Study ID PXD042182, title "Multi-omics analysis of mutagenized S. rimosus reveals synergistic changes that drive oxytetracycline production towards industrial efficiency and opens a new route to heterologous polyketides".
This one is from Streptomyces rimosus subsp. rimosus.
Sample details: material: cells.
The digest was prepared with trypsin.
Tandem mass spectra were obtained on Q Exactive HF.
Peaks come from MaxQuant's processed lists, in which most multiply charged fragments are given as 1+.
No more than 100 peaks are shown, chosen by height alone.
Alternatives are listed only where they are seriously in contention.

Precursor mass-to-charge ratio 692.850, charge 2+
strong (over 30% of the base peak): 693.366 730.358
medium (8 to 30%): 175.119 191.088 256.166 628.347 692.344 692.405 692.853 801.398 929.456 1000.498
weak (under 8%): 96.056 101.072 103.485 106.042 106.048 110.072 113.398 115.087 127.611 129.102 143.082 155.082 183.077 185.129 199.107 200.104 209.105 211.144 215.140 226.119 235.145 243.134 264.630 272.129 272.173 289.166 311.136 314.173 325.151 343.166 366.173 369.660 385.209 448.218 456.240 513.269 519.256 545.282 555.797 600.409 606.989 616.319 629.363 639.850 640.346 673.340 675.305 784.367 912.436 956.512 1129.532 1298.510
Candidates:
* AALEAQAGGAGAQNR [high, 99%]
Molecular formula: C55H93N21O21; Matched intensity: 46%; Backbone bonds with an ion: 11 of 14; Protein match: histidine kinase (SRIMR7_11495, A0ABY3YXK3); Protein's organism: Streptomyces rimosus; Order not shown by the fragments: G11-Q13
Annotated peaks: 101.072 [Q immonium], 115.087 [a2], 143.082 [b2], 175.119 [y1], 185.129 [internal AL], 200.104 [internal AQ], 215.140 [internal LE-CO], 243.134 [internal LE], 256.166 [b3], 289.166 [y2], 314.173 [internal ALE], 385.209 [b4], 545.282 [y5], 616.319 [y6], 673.340 [y7], 692.853 [precursor++], 730.358 [y8], 784.367 [y9-NH3], 801.398 [y9], 912.436 [y10-NH3], 929.456 [y10], 1000.498 [y11], 1129.532 [y12]